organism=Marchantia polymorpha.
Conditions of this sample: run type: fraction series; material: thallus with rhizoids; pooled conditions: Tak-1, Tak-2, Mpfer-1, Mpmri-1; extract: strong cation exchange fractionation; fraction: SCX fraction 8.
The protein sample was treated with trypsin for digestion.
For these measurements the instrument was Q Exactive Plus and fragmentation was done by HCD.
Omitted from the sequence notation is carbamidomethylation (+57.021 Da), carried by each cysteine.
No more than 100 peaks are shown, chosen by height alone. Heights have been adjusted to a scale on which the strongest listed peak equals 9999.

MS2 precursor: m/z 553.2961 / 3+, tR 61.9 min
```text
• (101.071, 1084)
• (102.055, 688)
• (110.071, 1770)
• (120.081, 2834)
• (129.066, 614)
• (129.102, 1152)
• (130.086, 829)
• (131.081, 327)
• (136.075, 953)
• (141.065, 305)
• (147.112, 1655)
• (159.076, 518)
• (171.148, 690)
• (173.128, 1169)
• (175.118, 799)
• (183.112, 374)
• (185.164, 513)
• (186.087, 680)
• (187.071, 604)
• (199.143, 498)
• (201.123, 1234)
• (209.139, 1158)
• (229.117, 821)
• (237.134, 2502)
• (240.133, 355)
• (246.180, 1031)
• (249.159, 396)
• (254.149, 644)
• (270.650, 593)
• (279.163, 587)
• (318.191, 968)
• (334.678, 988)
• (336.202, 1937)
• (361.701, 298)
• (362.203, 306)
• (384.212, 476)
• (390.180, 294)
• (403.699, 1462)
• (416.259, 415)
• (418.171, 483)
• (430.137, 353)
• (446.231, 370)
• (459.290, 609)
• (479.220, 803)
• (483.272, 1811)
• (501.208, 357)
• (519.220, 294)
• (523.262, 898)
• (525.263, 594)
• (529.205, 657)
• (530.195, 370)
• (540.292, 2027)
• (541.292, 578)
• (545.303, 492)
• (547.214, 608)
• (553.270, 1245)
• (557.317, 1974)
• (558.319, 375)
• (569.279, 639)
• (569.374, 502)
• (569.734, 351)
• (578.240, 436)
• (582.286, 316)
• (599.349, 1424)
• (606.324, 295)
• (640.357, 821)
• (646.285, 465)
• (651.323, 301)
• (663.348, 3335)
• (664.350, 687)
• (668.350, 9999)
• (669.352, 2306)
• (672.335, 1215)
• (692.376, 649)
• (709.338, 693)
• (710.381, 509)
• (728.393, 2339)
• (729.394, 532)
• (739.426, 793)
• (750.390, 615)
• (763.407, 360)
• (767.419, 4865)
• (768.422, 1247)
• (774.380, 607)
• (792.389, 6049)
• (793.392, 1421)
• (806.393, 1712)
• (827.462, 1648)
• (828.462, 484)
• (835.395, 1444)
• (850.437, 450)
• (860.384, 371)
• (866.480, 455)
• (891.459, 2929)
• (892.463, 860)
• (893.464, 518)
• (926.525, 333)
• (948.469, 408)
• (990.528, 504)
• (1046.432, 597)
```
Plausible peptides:
  HVVFGQVVEGM[+15.9949]NVVK [99%]
Precursor error: +0.4 ppm
Matched intensity: 72%
Bonds covered: 13 of 14
Protein match: Peptidyl-prolyl cis-trans isomerase (AXG93_3932s1030, A0A176VHH1)
Position in protein: 136-150
Protein's organism: Marchantia polymorpha
Measured neutral mass: 1656.866 Da
Assignments:
b6: 668.35
y7: 792.39
b7: 767.42
y6: 663.35
y8: 891.46
immonium F: 120.08
b2: 237.13
y7-CH4SO: 728.39
b6 13C: 669.35
b5: 540.29
b3: 336.20
b4: 483.27
immonium H: 110.07
y1: 147.11
y8-CH4SO: 827.46
y6-CH4SO: 599.35
y7 13C: 793.39
b7 13C: 768.42
internal VE-CO: 201.12
y3^2+: 173.13
a2: 209.14
y1-H2O: 129.10
immonium Q: 101.07
y2: 246.18
b6^2+: 334.68
b3-H2O: 318.19
y8 13C: 892.46
y1-NH3: 130.09
internal VE: 229.12
a6: 640.36
a7: 739.43
internal VV-CO: 171.15
immonium E: 102.06
y6 13C: 664.35
internal GQ: 186.09
b7-NH3: 750.39
y4: 459.29
y7-H2O: 774.38
internal EG: 187.07
b5^2+: 270.65
b5 13C: 541.29
y7-CH4SO 13C: 729.39
y8 13C2: 893.46
y9: 990.53
internal VV: 199.14
y8-CH4SO 13C: 828.46
internal GM[+15.9949]NV: 418.17
b7^2+: 384.21
b8: 866.48
y8^2+: 446.23
y9-CH4SO: 926.53
b6-NH3: 651.32
y5: 606.32
Apparently also in the isolation window: ASLYFYNTK, 2+, precursor 553.78. Ions: b2 159.08, y3 362.20, y4 525.26, b5 582.29, y5 672.34, y6 835.40